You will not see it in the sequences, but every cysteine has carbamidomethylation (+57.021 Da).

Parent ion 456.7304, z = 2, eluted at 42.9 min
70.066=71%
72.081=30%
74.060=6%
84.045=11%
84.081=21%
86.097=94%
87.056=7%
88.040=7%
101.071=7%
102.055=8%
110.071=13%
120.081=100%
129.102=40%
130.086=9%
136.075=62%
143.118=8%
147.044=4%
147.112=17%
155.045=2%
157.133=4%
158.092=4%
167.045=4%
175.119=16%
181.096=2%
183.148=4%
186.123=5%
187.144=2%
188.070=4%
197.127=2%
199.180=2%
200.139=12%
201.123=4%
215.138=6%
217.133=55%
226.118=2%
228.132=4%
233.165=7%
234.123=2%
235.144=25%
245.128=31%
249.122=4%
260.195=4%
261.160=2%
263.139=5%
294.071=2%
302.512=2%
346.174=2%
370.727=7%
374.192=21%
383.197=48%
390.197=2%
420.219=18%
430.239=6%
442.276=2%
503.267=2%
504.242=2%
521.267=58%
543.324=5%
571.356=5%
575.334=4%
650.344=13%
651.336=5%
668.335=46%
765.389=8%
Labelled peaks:
175.119 y1
420.219 y4
521.267 y5
668.335 y6
765.389 y7
383.197 y7++
245.128 b2
158.092 y1-NH3
346.174 y3-NH3
504.242 y5-NH3
217.133 a2
249.122 internal-FT
70.066 P immonium
74.060 T immonium
120.081 F immonium
Potential peptides:
* FPFTGSTR (firm, 99%)
Theoretical neutral mass: 911.4501 Da
Precursor mass error: -4.2 ppm
Matched intensity: 48%
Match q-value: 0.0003

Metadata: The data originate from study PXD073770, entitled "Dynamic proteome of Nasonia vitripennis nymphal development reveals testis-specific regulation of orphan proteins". The sample was obtained from Nasonia vitripennis. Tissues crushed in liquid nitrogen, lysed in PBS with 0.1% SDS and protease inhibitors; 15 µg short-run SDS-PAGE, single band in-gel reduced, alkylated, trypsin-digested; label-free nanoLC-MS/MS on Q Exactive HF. The peptides result from digestion with trypsin. Measurements were performed with Q Exactive HF as the instrument.